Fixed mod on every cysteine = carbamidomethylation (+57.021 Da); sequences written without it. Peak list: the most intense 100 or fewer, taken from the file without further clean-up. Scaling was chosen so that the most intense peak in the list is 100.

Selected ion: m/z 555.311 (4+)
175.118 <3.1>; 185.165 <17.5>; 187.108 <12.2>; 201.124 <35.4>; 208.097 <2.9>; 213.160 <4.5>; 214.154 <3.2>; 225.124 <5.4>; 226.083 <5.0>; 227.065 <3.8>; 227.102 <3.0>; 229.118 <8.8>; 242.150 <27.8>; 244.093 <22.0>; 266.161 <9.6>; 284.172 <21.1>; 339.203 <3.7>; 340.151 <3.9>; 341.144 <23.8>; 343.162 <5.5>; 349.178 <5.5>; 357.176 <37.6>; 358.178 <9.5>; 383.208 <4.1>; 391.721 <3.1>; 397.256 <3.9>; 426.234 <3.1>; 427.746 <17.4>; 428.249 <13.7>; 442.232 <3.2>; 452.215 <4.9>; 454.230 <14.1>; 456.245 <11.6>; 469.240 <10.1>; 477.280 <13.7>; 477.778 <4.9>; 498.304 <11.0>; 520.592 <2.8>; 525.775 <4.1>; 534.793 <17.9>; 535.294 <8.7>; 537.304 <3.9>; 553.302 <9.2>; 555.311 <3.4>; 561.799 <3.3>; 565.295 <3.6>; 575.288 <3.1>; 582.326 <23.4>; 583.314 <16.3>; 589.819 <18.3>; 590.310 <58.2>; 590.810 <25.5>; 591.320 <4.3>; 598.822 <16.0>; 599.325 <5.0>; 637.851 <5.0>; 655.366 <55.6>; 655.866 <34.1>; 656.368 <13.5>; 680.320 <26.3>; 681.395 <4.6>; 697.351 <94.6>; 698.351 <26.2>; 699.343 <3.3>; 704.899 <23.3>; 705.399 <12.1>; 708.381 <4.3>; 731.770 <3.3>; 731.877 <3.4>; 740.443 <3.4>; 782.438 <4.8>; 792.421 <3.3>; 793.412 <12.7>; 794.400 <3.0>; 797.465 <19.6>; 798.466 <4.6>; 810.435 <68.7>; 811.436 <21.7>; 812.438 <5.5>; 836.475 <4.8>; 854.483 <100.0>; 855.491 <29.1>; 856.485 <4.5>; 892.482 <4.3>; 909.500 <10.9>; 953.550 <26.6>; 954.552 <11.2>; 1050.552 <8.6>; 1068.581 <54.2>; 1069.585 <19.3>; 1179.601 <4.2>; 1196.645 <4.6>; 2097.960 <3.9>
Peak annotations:
- y2 +HK, 284.17
- y3 +I, 397.26
- y4 +T, 498.30
- y5 +K[GG], 740.44
- y6 +G, 797.47
- y7 +G, 854.48
- y7++, 427.75
- y8 +V, 953.55
- y8++, 477.28
- y9 +D, 1068.58
- y9++, 534.79
- y10 +Q, 1196.65
- y10++, 598.82
- y11++ +L, 655.37
- y12++ +V, 704.90
- b2 +DL, 229.12
- b5 +KPE, 583.31
- b6 +N, 697.35
- b6++, 349.18
- b7 +I, 810.44
- b8 +V, 909.50
- y2-H2O, 266.16
- y7-H2O, 836.48
- y10-NH3, 1179.60
- y10-H2O++, 589.82
- y10-NH3++, 590.31
- b3-H2O, 339.20
- b5-H2O, 565.30
- b6-NH3, 680.32
- b7-H2O, 792.42
- b7-NH3, 793.41
- b8-NH3, 892.48
- a2, 201.12
- a7, 782.44
- precursor++++, 555.31
- int. IV-CO, 185.17
- int. IV, 213.16
- int. LQ-CO, 214.15
- int. EN-H2O, 226.08
- int. PE, 227.10
- int. LQ, 242.15
- int. EN, 244.09
- int. PEN, 341.14
- int. QDV, 343.16
- int. ENI, 357.18
- int. PENI, 454.23
- int. ENIV, 456.25
- int. KPEN, 469.24
- int. PENIV, 553.30
- int. ENI 13C, 358.18
- y7++ 13C, 428.25
- y8++ 13C, 477.78
- y9++ 13C, 535.29
- y10-NH3++ 13C, 590.81
- y10++ 13C, 599.33
- y11++ 13C, 655.87
- y11++ 13C2, 656.37
- b6 13C, 698.35
- y12++ 13C, 705.40
- y6 13C, 798.47
- b7 13C, 811.44
- b7 13C2, 812.44
- y7 13C, 855.49
- y8 13C, 954.55
- y9 13C, 1069.59
Call: DLKPENIVLQDVGGK[GG]TIHK
Assignment confidence: 99%
Modified residues: a diglycine remnant of ubiquitin on K15
Molecular formula: C97H164N28O31
Theoretical neutral mass: 2217.2117 Da
Intensity explained: 90%
Cleavages seen: 14 of 18
Protein's organism: Mus musculus
Residues whose order the peaks leave open: D1-L2, K3-E5, H18-K19

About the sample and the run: This one is from Mus musculus. Experimental condition: material: macrophages; treatment: vehicle (PBS); extract: K-ε-GG ubiquitin remnant peptide enrichment. Enzyme used for proteolysis: trypsin. The mass spectrometer used was Q Exactive, with HCD as the fragmentation method.